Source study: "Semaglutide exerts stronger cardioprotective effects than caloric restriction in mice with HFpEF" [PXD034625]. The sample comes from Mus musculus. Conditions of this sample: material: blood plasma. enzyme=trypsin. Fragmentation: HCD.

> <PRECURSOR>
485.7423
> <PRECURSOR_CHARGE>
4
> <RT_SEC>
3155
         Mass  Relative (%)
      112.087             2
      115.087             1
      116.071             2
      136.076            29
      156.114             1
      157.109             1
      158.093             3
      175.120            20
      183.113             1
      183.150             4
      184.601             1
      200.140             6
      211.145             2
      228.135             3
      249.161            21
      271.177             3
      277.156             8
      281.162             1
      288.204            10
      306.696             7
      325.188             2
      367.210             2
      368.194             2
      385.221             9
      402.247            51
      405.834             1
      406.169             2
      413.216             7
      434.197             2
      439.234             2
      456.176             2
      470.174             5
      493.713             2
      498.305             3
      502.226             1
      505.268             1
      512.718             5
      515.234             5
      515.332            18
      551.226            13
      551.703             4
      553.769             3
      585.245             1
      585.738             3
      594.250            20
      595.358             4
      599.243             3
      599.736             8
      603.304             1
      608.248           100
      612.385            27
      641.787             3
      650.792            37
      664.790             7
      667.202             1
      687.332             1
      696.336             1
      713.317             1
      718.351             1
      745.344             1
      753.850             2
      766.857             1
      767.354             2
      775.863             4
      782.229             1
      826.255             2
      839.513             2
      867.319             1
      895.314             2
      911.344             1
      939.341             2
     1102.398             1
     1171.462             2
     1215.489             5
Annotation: 175.12 y1, 288.20 y2, 402.25 y3, 515.33 y4, 612.39 y5, 306.70 y5(2+), 839.51 y7, 553.77 y9(2+), 603.30 y10(2+), 718.35 y12(2+), 775.86 y13(2+), 277.16 b2, 505.27 b4, 1215.49 b10, 157.11 y1-H2O, 158.09 y1-NH3, 271.18 y2-NH3, 385.22 y3-NH3, 498.31 y4-NH3, 595.36 y5-NH3, 766.86 y13-H2O(2+), 767.35 y13-NH3(2+), 249.16 a2, 183.15 internal IP-CO, 200.14 internal NI-CO, 211.15 internal IP, 228.14 internal NI, 325.19 internal NIP, 112.09 R-NH3 immonium, 136.08 Y immonium
Assignment: LYIDETVNDNIPLNLR with a calcium ion in place of two protons (+37.947 Da); the site is not settled (prob. 0.90)
Protein's organism: Mus musculus | Measured neutral mass: 1938.940 Da